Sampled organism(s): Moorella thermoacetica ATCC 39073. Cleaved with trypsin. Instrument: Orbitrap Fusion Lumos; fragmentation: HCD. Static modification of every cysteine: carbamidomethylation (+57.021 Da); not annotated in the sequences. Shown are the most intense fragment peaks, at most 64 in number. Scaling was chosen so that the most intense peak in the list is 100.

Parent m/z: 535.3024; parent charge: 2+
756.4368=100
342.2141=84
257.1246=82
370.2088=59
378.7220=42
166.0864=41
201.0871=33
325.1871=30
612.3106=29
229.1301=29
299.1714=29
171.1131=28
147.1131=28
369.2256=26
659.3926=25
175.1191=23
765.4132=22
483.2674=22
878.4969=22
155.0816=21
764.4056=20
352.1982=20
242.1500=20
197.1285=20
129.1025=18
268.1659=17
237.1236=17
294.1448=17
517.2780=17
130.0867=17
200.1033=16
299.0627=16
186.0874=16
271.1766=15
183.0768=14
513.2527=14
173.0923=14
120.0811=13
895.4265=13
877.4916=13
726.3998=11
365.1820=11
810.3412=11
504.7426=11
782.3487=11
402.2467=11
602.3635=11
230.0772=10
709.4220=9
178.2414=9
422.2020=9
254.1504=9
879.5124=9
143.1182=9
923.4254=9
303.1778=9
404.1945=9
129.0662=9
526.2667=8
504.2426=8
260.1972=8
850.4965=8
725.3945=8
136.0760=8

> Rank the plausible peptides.
- EALPGSLVAGR	firm, 99%

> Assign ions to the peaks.
a2 = 173.09, y1 = 175.12, b2-H2O = 183.08, b2 = 201.09, LPG internal = 268.17, y3 = 303.18, y8-NH3++ = 370.21, y8++ = 378.72, y4 = 402.25, y6 = 602.36, y8 = 756.44